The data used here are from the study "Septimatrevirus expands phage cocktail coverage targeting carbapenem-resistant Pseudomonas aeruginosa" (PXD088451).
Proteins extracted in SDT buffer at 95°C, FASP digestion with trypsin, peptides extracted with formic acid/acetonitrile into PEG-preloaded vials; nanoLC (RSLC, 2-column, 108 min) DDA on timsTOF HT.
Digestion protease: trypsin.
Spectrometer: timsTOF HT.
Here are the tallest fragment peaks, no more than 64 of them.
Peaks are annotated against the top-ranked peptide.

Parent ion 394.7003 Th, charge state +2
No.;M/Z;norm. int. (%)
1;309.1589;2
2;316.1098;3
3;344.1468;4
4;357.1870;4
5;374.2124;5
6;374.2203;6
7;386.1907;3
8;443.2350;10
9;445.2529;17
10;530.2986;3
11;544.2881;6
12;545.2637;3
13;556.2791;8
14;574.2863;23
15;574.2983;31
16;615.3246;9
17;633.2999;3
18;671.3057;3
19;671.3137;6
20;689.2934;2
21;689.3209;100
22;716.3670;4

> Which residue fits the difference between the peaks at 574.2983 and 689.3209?
The match is aspartate (D): gap 115.0226, residue mass 115.0269.

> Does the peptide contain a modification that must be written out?
No modifications to list.

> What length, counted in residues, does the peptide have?
Number of residues: 7.

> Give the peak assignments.
  374.2124 y3
  445.2529 y4
  574.2983 y5
  689.3209 y6
  344.1468 b3
  357.1870 y3-NH3
  556.2791 y5-H2O
  671.3137 y6-H2O
  386.1907 precursor-NH3^2

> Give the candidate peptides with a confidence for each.
VDEAAQR (very strong)

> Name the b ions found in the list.
b3.